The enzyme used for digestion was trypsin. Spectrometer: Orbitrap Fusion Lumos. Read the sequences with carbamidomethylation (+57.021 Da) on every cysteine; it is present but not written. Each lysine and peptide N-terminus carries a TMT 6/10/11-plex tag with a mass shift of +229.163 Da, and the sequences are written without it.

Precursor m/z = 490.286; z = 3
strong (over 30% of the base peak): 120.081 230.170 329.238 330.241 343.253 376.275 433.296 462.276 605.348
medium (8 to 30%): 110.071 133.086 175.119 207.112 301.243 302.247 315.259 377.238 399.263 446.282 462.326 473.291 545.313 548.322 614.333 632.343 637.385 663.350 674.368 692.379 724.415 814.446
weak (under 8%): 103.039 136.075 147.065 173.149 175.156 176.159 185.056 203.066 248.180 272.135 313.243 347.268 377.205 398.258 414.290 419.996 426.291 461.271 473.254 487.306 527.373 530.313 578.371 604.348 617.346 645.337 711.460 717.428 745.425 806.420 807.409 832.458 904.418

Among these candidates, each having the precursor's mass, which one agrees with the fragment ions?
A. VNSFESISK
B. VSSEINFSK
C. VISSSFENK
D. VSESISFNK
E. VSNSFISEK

Candidate D.

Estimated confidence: 99%
What each peak is: 120.081 [F immonium] | 230.170 [tag ion] | 301.243 [a1] | 329.238 [b1] | 376.275 [y1] | 398.258 [b2-H2O] | 473.291 [y2-NH3] | 545.313 [b3] | 604.348 [a4] | 614.333 [b4-H2O] | 632.343 [b4] | 637.385 [y3] | 717.428 [a5] | 724.415 [y4] | 745.425 [b5] | 814.446 [b6-H2O] | 832.458 [b6]